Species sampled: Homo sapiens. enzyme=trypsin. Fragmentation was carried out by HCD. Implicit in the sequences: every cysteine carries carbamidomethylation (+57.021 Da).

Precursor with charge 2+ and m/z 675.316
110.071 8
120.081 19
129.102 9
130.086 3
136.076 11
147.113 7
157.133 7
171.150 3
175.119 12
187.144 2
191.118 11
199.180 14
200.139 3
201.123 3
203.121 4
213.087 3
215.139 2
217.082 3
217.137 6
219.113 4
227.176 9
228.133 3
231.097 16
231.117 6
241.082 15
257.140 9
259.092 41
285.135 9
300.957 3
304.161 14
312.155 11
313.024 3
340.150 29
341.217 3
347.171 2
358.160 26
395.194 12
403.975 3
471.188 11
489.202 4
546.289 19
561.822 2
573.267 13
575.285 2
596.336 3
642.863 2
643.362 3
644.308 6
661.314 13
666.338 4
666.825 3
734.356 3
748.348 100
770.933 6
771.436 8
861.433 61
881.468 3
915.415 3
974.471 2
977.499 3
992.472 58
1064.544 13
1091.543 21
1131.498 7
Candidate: Q[Deamidated]EVMISDLEER
Probability correct: 99%
Modifications: deamidation on Q1
Formula: C55H92N14O23S
Protein match: Myosin-10 (MYH10, P35580)
Species: Homo sapiens
Neutral mass: 1348.617 Da
Stretches of unproven order: Q1-E2, L8-E9
Peaks accounted for:
* 748.348 = y6
* 861.433 = y7
* 992.472 = y8
* 259.092 = b2
* 340.150 = b3-H2O
* 358.160 = b3
* 1091.543 = y9
* 546.289 = y4
* 231.097 = a2
* 241.082 = b2-H2O
* 304.161 = y2
* 661.314 = y5
* 175.119 = y1
* 471.188 = b4-H2O
* 231.117 = internal VM
* 489.202 = b4
* 203.121 = internal VM-CO
* 201.123 = internal IS